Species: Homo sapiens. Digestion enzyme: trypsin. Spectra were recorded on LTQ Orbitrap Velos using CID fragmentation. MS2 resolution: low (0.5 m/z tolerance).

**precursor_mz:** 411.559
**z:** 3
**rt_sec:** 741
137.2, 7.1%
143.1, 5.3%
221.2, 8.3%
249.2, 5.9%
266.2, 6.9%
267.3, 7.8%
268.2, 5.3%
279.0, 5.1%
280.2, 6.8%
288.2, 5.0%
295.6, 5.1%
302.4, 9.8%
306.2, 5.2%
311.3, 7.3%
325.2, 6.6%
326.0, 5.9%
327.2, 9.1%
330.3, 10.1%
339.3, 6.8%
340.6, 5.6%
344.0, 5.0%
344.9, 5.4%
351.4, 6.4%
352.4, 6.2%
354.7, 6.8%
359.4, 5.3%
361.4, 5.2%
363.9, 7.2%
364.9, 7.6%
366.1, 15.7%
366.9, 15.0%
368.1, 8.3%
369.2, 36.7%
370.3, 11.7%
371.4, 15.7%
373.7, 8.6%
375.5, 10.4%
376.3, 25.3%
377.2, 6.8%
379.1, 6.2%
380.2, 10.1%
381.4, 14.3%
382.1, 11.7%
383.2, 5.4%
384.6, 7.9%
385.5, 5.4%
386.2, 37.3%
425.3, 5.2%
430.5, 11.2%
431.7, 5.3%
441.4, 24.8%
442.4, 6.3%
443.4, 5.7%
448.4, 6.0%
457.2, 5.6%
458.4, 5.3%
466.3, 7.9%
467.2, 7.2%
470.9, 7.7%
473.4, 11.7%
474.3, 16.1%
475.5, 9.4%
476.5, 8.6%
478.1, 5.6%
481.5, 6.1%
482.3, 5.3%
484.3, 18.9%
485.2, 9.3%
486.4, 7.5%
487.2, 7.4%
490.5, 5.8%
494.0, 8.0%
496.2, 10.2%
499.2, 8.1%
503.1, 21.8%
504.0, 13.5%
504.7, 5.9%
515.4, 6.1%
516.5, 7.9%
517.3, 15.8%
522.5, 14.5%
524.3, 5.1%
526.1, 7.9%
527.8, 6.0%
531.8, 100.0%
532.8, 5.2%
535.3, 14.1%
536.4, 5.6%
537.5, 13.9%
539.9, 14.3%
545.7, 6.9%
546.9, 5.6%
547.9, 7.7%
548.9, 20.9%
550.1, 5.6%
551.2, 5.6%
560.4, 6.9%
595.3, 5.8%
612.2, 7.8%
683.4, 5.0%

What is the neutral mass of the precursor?
Computed: 1231.655 Da. Method: (m/z − 1.00728) × 3.

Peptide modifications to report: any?
Yes, specifically a heavy SILAC label on K1 and a heavy SILAC label on K10.

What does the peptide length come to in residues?
10 amino acid residues.

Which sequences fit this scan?
K[+8.0142]FHEAQLSEK[+8.0142], 0.99

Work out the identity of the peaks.
y3	371.4
y4	484.3
y6	683.4
y9^2+	548.9
b6^2+	375.5
b9^2+ or y9-18^2+	539.9

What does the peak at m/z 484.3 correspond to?
The ion y4 gives the peak at m/z 484.3; it corresponds to the last 4 residues (LSEK), charge 1+.